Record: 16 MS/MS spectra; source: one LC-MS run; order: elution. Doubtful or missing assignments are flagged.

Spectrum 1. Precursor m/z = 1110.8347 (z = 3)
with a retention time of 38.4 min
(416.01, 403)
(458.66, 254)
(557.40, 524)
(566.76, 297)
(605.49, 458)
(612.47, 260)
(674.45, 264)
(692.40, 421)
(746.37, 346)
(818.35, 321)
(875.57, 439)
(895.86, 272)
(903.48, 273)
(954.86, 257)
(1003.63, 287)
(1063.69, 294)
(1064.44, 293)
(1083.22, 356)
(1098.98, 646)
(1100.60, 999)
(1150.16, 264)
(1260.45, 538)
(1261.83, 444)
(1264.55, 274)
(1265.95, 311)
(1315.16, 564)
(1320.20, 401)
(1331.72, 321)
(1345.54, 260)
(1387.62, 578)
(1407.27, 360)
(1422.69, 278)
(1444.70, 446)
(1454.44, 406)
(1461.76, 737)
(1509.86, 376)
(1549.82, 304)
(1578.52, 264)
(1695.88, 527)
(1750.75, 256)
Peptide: [TMT6plex]-DVLSC[Carbamidomethyl]TGTSNSASANSSGGSC[Carbamidomethyl]PSSHSSLTER via the M+1 peak
Match confidence: 75%
Alternatives: [TMT6plex]-DVLSC[Carbamidomethyl]TGTSNSASAN[Deamidated]SSGGSC[Carbamidomethyl]PSSHSSLTER (prob. 20%)
Either deamidation, or the instrument picked a heavier isotope.
Peak labels under the best match: 1100.60: y10 | 1461.76: y14 | 1260.45: y11 | 557.40: b3 | 605.49: y5 | 875.57: y17^2 | 692.40: y6 | 1509.86: b13 | 818.35: y16^2 | 1063.69: b8 | 1003.63: y9 | 1422.69: b12 | 1264.55: b10 | 1578.52: b30^2 | 674.45: y6-H2O or y12^2 | 954.86: y19^2 or b18-H2O^2 | 458.66: y8^2

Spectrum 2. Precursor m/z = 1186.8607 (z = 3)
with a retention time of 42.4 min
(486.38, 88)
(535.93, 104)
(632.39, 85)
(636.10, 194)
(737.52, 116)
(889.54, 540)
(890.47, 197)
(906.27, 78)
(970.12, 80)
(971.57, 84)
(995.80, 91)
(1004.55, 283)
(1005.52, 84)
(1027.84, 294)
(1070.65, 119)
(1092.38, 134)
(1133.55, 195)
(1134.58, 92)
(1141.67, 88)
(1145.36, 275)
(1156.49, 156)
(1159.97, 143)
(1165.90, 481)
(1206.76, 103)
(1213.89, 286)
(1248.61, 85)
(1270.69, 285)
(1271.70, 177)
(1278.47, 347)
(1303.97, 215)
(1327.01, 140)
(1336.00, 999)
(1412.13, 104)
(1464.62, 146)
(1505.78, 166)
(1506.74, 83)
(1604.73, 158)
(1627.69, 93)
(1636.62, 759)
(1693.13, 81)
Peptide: [TMT6plex]-TAM[Oxidation]STPHVAEPAENEQDEQDEN[Deamidated]GAEASADLR
Match confidence: 95%
Peak labels: 1336.00: b22^2 | 1636.62: b29^2 | 889.54: y9 | 1278.47: b21^2 | 1027.84: b17^2 | 1213.89: b20^2 | 1270.69: b10 | 1004.55: y10 | 1145.36: y21^2 | 890.47: y9+i | 1133.55: y11 | 636.10: b10^2 | 1271.70: b10+i | 1505.78: y14 or y28^2 | 1156.49: b19^2 | 1464.62: b25^2 | 1092.38: b18^2 | 1070.65: b8 | 737.52: b5 | 535.93: b8^2 | 1134.58: y11+i | 486.38: b7^2 | 1141.67: b9 | 632.39: y6 | 1248.61: y12 | 971.57: b7 | 1005.52: y10+i | 1693.13: b30^2 | 970.12: b16^2 | 906.27: b15^2

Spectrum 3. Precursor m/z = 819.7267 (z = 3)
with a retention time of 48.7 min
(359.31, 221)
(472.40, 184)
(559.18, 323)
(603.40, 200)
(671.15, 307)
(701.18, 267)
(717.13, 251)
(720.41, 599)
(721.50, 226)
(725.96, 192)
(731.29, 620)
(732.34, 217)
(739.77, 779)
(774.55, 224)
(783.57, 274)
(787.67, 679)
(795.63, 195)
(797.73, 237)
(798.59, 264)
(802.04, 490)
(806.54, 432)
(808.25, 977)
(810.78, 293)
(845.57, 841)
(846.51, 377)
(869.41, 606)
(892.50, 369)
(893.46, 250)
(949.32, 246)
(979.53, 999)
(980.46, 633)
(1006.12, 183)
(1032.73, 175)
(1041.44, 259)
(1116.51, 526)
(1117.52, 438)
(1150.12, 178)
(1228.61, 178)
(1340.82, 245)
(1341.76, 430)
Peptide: [TMT6plex]-EIMQNPN[Deamidated]GNLHSGDC[Carbamidomethyl]LASNR
Match confidence: 40%
Alternatives: [TMT6plex]-EIMQNPNGN[Deamidated]LHSGDC[Carbamidomethyl]LASNR (prob. 20%); [TMT6plex]-EIMQN[Deamidated]PNGNLHSGDC[Carbamidomethyl]LASNR (prob. 20%)
Peak labels under the best match: 979.53: y9 | 845.57: b5 | 739.77: b11^2 | 980.46: y9+i | 869.41: b14^2 | 720.41: y6 | 1116.51: y10 | 1117.52: y10+i | 1341.76: b10 | 846.51: b5+i | 892.50: y8 | 559.18: y10^2 | 783.57: b12^2 | 701.18: y13^2 | 893.46: y8+i | 949.32: b15^2 | 721.50: y6+i | 774.55: b12-H2O^2 | 359.31: b1 | 603.40: b3 | 472.40: b2 | 1006.12: b16^2 | 1228.61: b9 | 1032.73: b17-H2O^2

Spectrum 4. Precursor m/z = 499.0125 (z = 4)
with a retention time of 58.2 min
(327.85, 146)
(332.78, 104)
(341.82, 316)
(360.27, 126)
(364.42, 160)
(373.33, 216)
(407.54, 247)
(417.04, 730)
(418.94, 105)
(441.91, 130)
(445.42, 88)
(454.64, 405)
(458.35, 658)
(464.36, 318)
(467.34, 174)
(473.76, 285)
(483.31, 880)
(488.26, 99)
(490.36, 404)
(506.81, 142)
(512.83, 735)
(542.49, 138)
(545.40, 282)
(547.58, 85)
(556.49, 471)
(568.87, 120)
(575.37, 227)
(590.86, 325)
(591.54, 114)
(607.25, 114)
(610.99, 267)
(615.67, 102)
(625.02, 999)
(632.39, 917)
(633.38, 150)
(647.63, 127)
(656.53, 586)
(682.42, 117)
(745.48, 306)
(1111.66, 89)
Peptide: [TMT6plex]-LN[Deamidated]SHMNALHLGSQANR
Match confidence: 98%
Peak labels: 625.02: b9^2 | 632.39: y6 | 512.83: y14^3 | 417.04: b9^3 | 458.35: b2 | 656.53: y12^2 | 556.49: b8^2 | 454.64: b10^3 | 590.86: y11^2 | 464.36: b6^2 | 341.82: b4^2 | 745.48: y7 | 473.76: b11^3 | 545.40: b3 | 407.54: b5^2 | 575.37: y5 | 373.33: y7^2 | 633.38: y6+i | 441.91: y8^2 | 647.63: y12-H2O^2 | 360.27: y3 | 682.42: b4 | 607.25: b15^3 | 332.78: y9^3 or b4-H2O^2 | 488.26: y4 | 1111.66: b8 | 547.58: b8-H2O^2

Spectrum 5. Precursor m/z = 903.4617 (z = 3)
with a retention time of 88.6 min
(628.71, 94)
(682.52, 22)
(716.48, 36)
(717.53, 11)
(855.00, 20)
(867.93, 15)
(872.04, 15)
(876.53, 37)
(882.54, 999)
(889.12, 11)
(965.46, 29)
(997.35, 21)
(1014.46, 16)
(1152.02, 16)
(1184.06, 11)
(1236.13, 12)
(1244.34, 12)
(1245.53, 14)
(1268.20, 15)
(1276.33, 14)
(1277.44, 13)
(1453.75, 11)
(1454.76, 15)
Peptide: [TMT6plex]-LEEDISSSM[Oxidation]TN[Deamidated]STAASRPPVTLR
Match confidence: 50%
Peak labels: 628.71: y12^2 | 716.48: b4 | 682.52: y6 | 997.35: y19^2 | 717.53: b4+i

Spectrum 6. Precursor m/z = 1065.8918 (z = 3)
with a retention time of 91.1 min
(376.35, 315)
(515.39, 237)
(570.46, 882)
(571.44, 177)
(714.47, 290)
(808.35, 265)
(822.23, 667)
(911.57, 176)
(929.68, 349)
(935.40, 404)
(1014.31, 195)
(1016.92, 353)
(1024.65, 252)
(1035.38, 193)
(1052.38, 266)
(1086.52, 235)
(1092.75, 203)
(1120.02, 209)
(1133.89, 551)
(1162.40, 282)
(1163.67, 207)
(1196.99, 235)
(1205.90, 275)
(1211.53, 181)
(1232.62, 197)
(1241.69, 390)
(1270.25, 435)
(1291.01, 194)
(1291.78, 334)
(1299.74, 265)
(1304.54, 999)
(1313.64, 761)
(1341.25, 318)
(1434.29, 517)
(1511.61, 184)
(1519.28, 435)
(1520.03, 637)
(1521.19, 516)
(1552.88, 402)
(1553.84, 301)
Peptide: [TMT6plex]-VGEVC[Carbamidomethyl]HITC[Carbamidomethyl]K[TMT6plex]PEYAYGSAGSPPK[TMT6plex] via the M+1 peak
Match confidence: 99%
Peak labels: 570.46: y3 | 1313.64: b20^2 | 822.23: b10^2 | 1133.89: b15^2 | 935.40: b12^2 | 1552.88: y13 | 1016.92: b13^2 | 929.68: y8 | 376.35: y1 | 1553.84: y13+i | 714.47: y5 | 1162.40: b16^2 | 1205.90: b17^2 | 1052.38: b14^2 | 1024.65: b7 | 515.39: b3 | 1196.99: b17-H2O^2 or b17-NH3^2 | 1086.52: y16^2 | 1163.67: y10 | 1092.75: y9 | 1291.01: y19^2 | 1035.38: y15^2 | 1211.53: y18^2 | 571.44: y3+i | 911.57: b6

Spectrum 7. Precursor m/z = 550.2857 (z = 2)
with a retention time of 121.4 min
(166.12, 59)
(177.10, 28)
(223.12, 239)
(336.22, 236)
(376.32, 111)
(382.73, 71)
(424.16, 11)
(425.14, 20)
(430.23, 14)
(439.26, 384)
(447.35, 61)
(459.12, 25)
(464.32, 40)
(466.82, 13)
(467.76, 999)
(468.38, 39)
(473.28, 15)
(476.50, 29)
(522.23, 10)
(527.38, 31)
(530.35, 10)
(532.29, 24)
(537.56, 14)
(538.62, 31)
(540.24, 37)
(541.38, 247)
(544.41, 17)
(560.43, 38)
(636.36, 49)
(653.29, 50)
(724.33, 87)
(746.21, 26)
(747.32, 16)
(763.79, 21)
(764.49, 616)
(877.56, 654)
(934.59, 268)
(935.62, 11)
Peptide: [TMT6plex]-QDYQLGF
Match confidence: 99%
Peak labels: 877.56: b5 | 764.49: b4 | 934.59: b6 | 541.38: precursor-H2O^2 | 223.12: y2 | 336.22: y3 | 724.33: y6-H2O | 447.35: y4-NH3 | 166.12: y1 | 636.36: b3 | 464.32: y4 | 473.28: b2 | 935.62: b6+i

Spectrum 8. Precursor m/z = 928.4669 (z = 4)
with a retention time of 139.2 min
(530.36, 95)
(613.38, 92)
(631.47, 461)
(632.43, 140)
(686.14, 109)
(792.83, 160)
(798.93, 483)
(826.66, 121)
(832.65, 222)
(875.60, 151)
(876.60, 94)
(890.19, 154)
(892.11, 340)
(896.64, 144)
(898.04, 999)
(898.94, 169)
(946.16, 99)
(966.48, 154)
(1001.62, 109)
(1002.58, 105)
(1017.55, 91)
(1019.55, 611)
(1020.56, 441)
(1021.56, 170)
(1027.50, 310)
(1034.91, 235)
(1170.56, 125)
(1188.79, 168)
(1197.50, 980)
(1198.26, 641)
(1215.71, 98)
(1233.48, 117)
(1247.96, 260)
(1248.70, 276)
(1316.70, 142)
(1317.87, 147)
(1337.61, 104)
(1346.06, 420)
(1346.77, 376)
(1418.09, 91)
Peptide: [TMT6plex]-SNVTPFGSPVTPEVHVFTN[Deamidated]VHTDAC[Carbamidomethyl]ANNIAQR via the M+1 peak
Match confidence: 70%
Alternatives: [TMT6plex]-SNVTPFGSPVTPEVHVFTNVHTDAC[Carbamidomethyl]ANNIAQR via the M+2 peak (prob. 15%)
Either deamidation, or the instrument picked a heavier isotope.
Peak labels under the best match: 898.04: y24^3 | 1197.50: y21^2 | 1019.55: b8 | 798.93: y21^3 | 631.47: b4 | 1020.56: b8+i | 1346.06: y24^2 | 1027.50: y28^3 | 1247.96: y22^2 | 1034.91: y18^2 | 832.65: y22^3 | 1188.79: y21-H2O^2 | 792.83: y14^2 or y21-H2O^3 | 890.19: b15^2 | 966.48: y17^2 | 875.60: b6 | 1317.87: b11+i | 1316.70: b11 | 632.43: b4+i | 1170.56: b20^2 | 826.66: b21^3 or y22-H2O^3 | 1233.48: y11 | 1001.62: b8-H2O | 686.14: y12^2 | 1215.71: b10 | 530.36: b3 | 876.60: b6+i | 613.38: b4-H2O | 1418.09: y26^2 | 1017.55: y9

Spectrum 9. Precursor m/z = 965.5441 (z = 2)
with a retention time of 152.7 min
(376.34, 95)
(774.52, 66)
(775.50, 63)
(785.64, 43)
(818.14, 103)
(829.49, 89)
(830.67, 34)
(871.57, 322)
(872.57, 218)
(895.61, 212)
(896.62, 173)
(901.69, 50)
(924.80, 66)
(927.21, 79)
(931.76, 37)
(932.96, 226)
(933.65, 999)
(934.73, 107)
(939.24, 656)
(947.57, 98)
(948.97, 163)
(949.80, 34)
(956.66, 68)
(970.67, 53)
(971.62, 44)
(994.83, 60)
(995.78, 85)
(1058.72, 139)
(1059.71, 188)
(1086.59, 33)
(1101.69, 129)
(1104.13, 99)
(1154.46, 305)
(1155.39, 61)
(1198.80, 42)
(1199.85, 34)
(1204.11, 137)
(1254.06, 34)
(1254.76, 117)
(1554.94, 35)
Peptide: [TMT6plex]-IM[Oxidation]QLLDVPPGEDK[TMT6plex] via the M+1 peak
Match confidence: 70%
Peak labels: 871.57: y6 | 872.57: y6+i | 1058.72: b7 | 376.34: y1 | 774.52: y5 | 970.67: y7 | 1198.80: y9 | 931.76: a6 | 1199.85: y9+i

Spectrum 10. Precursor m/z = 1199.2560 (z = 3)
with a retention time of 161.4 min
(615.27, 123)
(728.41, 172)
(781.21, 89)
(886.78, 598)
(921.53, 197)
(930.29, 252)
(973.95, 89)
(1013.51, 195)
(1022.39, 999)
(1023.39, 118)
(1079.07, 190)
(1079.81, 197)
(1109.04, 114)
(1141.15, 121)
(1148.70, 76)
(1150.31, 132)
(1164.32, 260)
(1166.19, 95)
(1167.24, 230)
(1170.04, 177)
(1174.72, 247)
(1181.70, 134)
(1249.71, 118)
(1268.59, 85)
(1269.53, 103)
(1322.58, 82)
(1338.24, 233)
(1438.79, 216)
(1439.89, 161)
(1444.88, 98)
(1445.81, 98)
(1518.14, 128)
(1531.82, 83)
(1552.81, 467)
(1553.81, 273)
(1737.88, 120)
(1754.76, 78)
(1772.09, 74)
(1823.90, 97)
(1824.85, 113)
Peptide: [TMT6plex]-TETYVEANMGLNPSSPNDPVTNIC[Carbamidomethyl]QAADK[TMT6plex] via the M+1 peak
Match confidence: 85%
Alternatives: [TMT6plex]-TETYVEANMGLNPSSPN[Deamidated]DPVTNIC[Carbamidomethyl]QAADK[TMT6plex] (prob. 5%)
Either deamidation, or the instrument picked a heavier isotope.
Peak labels under the best match: 1022.39: y17^2 | 886.78: y14^2 | 1552.81: b12 or b27^2 | 1164.32: y20^2 | 930.29: y15^2 | 1438.79: b11 | 921.53: y6 | 1079.07: y18^2 | 1439.89: b11+i | 1518.14: y26^2 | 1249.71: y9 | 1824.85: b15+i | 1445.81: y11 | 1823.90: b15 | 973.95: y16^2 | 781.21: y12^2 | 1268.59: b9 | 1322.58: y23^2 | 1148.70: y8 | 1772.09: y14

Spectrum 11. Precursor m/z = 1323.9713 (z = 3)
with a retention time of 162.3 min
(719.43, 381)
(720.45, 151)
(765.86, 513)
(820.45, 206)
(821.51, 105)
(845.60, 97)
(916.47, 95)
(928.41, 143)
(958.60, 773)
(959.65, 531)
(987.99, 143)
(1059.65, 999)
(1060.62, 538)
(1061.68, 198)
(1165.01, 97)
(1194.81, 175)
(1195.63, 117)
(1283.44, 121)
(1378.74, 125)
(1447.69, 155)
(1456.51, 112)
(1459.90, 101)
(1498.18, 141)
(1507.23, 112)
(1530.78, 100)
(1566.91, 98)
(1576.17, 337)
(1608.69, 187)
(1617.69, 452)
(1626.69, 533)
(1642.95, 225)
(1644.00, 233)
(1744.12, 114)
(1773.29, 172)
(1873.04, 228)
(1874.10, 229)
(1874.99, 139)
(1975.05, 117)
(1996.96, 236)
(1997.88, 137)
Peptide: [TMT6plex]-SPAGTTTLTPSSQALTETPTSSDWQSTDATPTLTNSS via the M+1 peak
Match confidence: 70%
Alternatives: [TMT6plex]-SPAGTTTLTPSSQ[Deamidated]ALTETPTSSDWQSTDATPTLTNSS (prob. 20%)
Either deamidation, or the instrument picked a heavier isotope.
Peak labels under the best match: 1059.65: b9 | 958.60: b8 | 1060.62: b9+i | 959.65: b8+i | 719.43: y7 | 1644.00: b15+i | 1874.10: b17+i | 1873.04: b17 | 1642.95: b15 | 820.45: y8 | 720.45: y7+i | 987.99: b18^2 | 1744.12: b16 | 821.51: y8+i | 1530.78: b28-H2O^2 | 845.60: b7

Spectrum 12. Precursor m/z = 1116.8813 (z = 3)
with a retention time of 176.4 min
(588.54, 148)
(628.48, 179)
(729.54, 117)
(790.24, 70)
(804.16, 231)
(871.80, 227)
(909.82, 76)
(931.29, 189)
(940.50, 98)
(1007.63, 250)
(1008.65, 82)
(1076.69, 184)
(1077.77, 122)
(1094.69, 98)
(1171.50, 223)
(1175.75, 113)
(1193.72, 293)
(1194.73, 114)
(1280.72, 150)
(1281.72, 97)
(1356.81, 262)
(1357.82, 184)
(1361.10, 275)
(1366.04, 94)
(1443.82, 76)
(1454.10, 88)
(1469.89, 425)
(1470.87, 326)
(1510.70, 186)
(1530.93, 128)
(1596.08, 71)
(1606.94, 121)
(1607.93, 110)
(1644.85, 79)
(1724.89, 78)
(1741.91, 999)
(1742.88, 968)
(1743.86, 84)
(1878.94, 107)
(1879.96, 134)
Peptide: [TMT6plex]-VLADTYDSVYLHPN[Deamidated]SYSC[Carbamidomethyl]AC[Carbamidomethyl]LASGSVLR
Match confidence: 60%
Alternatives: [TMT6plex]-VLADTYDSVYLHPNSYSC[Carbamidomethyl]AC[Carbamidomethyl]LASGSVLR via the M+1 peak (prob. 30%)
Either deamidation, or the instrument picked a heavier isotope.
Peak labels under the best match: 1469.89: b11 | 1470.87: b11+i | 1193.72: y11 or b9 | 1361.10: y24^2 | 1356.81: b10 | 1007.63: b7 | 804.16: b12^2 | 871.80: y16^2 | 1171.50: y21^2 | 1510.70: y27^2 | 1076.69: b8-H2O | 1357.82: b10+i | 628.48: b4 | 1280.72: y12 | 1530.93: y14 | 1077.77: b8-H2O+i | 1606.94: b12 | 729.54: b5 | 1175.75: b9-H2O or y11-H2O | 1607.93: b12+i | 1094.69: b8 | 940.50: y17^2 | 1281.72: y12+i | 1366.04: b22^2 | 1454.10: y26^2 | 1008.65: b7+i | 1724.89: y16-H2O | 1443.82: y13 | 909.82: b14^2

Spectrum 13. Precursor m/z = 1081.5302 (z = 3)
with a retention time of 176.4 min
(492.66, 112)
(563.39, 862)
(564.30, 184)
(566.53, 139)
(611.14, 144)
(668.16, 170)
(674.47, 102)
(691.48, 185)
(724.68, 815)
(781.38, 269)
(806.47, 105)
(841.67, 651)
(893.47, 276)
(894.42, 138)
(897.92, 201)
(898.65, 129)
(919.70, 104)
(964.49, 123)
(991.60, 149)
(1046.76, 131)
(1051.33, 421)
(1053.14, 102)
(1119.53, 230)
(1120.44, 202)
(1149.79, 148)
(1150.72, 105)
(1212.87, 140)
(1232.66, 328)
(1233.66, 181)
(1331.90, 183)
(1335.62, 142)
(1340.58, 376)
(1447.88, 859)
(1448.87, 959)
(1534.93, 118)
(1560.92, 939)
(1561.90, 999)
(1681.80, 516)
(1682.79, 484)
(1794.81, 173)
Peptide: [TMT6plex]-DFLNVTTEAN[Deamidated]ILPEETSSSASDQPYQR
Match confidence: 35%
Alternatives: [TMT6plex]-DFLN[Deamidated]VTTEANILPEETSSSASDQPYQR (prob. 35%); [TMT6plex]-DFLNVTTEANILPEETSSSASDQPYQR via the M+1 peak (prob. 15%)
Either deamidation, or the instrument picked a heavier isotope.
Peak labels under the best match: 1561.90: b12 | 1448.87: b11 | 563.39: y4 | 841.67: y15^2 | 1681.80: y15 | 1682.79: y15+i | 1051.33: y9 | 1340.58: b23^2 | 893.47: y7 | 897.92: y16^2 | 691.48: y5 | 564.30: y4+i | 1331.90: b23-H2O^2 | 1794.81: y16 | 1149.79: b8 | 611.14: b9^2 | 1335.62: b10 | 1212.87: y22^2 | 894.42: y7+i | 964.49: y8 | 1534.93: b26^2 | 1150.72: b8+i | 806.47: y6 | 919.70: b6 | 674.47: y5-NH3 | 1053.14: b17^2

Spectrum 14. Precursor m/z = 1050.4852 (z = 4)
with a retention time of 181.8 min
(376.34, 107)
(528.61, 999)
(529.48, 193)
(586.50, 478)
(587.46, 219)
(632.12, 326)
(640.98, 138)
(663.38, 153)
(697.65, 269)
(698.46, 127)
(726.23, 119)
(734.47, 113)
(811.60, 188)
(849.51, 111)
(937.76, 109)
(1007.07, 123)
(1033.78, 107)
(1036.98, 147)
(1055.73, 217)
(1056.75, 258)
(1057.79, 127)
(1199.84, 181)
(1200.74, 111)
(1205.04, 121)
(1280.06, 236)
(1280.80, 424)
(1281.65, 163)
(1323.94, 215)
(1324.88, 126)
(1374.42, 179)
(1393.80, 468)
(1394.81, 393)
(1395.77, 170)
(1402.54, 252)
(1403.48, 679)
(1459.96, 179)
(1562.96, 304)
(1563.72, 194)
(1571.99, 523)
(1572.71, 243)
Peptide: [TMT6plex]-C[Carbamidomethyl]SSVADSGDTAIGTSC[Carbamidomethyl]SDIAEDFC[Carbamidomethyl]SSSGSPPFQ[Deamidated]PIK[TMT6plex] via the M+2 peak
Match confidence: 60%
Alternatives: [TMT6plex]-C[Carbamidomethyl]SSVADSGDTAIGTSC[Carbamidomethyl]SDIAEDFC[Carbamidomethyl]SSSGSPPFQPIK[TMT6plex] via the M+3 peak (prob. 30%)
Either deamidation, or the instrument picked a heavier isotope.
Peak labels under the best match: 586.50: y3 | 1393.80: b12 | 1394.81: b12+i | 697.65: b12^2 or y4-H2O | 1056.75: y7 | 1402.54: y24^2 | 587.46: y3+i | 1323.94: y22^2 | 811.60: y13^2 | 1374.42: y23^2 | 663.38: b4 | 640.98: b11^2 | 1007.07: y16^2 | 734.47: b5 | 849.51: b6 | 1200.74: y9 | 376.34: y1

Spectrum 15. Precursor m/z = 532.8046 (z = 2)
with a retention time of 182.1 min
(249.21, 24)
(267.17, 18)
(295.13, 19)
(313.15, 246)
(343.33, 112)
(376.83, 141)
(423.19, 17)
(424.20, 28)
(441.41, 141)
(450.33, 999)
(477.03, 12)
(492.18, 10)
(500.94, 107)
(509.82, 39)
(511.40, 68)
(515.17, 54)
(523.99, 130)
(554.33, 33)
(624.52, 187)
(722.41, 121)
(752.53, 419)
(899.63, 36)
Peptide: [TMT6plex]-LPALQM[Oxidation]F
Match confidence: 99%
Peak labels: 752.53: b5 | 313.15: y2 | 624.52: b4 | 441.41: y3 | 523.99: precursor-H2O^2 | 722.41: y6 | 343.33: b1 | 511.40: b3 | 899.63: b6 | 554.33: y4 | 424.20: y3-NH3 | 295.13: y2-H2O | 423.19: y3-H2O

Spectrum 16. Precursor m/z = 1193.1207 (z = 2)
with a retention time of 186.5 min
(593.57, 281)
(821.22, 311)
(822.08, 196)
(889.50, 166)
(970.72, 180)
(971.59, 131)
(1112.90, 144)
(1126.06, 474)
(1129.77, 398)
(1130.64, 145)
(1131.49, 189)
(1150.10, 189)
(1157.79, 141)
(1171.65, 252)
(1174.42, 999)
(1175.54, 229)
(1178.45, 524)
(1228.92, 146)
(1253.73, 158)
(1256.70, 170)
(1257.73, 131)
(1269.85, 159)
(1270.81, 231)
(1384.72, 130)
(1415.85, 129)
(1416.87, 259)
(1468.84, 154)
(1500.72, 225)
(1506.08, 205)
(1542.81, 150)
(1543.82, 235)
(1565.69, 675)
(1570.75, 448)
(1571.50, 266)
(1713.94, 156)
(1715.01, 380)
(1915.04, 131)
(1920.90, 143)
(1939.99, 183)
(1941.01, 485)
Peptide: [TMT6plex]-DTPEGLQ[Deamidated]WVQLSAEEIPSR
Match confidence: 65%
Peak labels: 1129.77: y10 | 1543.82: y13 | 1939.99: y17 | 970.72: y17^2 | 1256.70: b9 | 1713.94: y15 | 1228.92: y11 | 1130.64: y10+i | 1157.79: b8 | 1257.73: b9+i | 1384.72: b10

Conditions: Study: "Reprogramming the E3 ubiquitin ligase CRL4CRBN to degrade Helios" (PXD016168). Sample species: Homo sapiens. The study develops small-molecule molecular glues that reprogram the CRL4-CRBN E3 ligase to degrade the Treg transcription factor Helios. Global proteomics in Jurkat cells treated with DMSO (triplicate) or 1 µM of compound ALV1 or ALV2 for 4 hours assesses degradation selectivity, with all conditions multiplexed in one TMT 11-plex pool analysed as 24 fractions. Recorded for this sample: run type: fraction series; strain: Jurkat; material: cells; health: T-cell acute lymphoblastic leukemia cell line; time: 4 hours; tmt channels: vehicle (DMSO) x3, ALV1 1 µM, ALV2 1 µM; fraction: 19. Digestion protease: trypsin. Instrument: Orbitrap Fusion Lumos (fragmentation by CID). Fragment m/z values are accurate only to about 0.5.